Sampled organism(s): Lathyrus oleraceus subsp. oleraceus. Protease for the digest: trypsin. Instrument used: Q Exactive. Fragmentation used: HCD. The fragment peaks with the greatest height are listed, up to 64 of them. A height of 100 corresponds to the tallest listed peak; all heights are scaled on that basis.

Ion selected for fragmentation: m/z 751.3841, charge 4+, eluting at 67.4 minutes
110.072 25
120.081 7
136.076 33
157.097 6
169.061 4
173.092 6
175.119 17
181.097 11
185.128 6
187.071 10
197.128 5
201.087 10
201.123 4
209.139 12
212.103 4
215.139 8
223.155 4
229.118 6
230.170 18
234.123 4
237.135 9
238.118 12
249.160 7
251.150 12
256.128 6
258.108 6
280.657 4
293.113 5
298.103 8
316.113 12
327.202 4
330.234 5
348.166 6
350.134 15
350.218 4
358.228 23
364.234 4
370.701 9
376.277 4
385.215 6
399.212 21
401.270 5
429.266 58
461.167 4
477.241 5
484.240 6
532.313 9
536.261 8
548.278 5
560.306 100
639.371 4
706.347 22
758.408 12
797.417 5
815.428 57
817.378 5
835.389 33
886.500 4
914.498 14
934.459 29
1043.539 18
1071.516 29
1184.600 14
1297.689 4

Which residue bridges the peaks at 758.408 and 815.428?
The peaks are 57.020 apart, matching glycine (G) with residue mass 57.021.

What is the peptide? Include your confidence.
[+229.1629]-QAMPTGVELAEGEYILHVEGTASSQR
Estimated confidence: high, 99%

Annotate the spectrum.
ion	m/z
imm(H)	110.07
imm(Y)	136.08
internal GV	157.10
internal EG-H2O	169.06
internal TA	173.09
y1	175.12
internal LA	185.13
internal EG	187.07
internal AE	201.09
internal VE-CO	201.12
internal HV-CO	209.14
internal LH-CO	223.16
internal VE	229.12
intact tag	230.17
internal HV	237.14
internal PTG-H2O	238.12
internal LH	251.15
internal PTG	256.13
internal AEG	258.11
internal EY	293.11
internal EGE-H2O	298.10
internal EGE	316.11
a1	330.23
internal GEY	350.13
internal LHV	350.22
b1	358.23
internal ILH	364.23
a2	401.27
b2	429.27
y4	477.24
internal PTGVE	484.24
a3	532.31
y10(2+)	536.26
y5	548.28
b3	560.31
y7	706.35
b5	758.41
b6-H2O	797.42
b6	815.43
y8-H2O	817.38
y8	835.39
a7	886.50
b7	914.50
y9	934.46
b8	1043.54
y10	1071.52
y11	1184.60
y12	1297.69